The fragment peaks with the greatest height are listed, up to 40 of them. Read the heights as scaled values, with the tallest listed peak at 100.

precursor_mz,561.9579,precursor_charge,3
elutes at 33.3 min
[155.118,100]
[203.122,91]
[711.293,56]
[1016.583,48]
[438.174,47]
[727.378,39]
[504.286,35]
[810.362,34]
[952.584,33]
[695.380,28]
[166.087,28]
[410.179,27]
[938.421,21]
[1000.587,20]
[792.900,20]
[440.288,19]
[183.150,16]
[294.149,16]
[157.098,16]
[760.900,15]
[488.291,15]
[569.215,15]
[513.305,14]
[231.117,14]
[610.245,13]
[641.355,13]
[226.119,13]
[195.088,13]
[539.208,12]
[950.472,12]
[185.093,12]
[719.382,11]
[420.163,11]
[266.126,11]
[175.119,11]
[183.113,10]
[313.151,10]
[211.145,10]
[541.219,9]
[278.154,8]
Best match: VMGN[+0.9840]AGHPSSLKPIM[+15.9949]K
Est. probability: 0.65
Other contenders: VMGN[+0.9840]AGHPSSLKP[+15.9949]IMK - 0.10; VMGN[+0.9840]AGHP[+15.9949]SSLKPIMK - 0.10
Precursor neutral mass: 1682.852 Da
Peak assignments, assuming the first: 294.149 y2+; 504.286 y4+; 1016.583 y9+; 641.355 y12++; 727.378 y14++; 792.900 y15++; 231.117 b2+; 440.288 y4-CH4SO+; 952.584 y9-CH4SO+; 695.380 y14-CH4SO++; 760.900 y15-CH4SO++; 203.122 a2+; 266.126 int AGH; 513.305 int PSSLK

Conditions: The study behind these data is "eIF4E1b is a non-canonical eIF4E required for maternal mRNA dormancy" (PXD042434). Derived from Danio rerio. The protease here was trypsin. The data were collected using HCD fragmentation.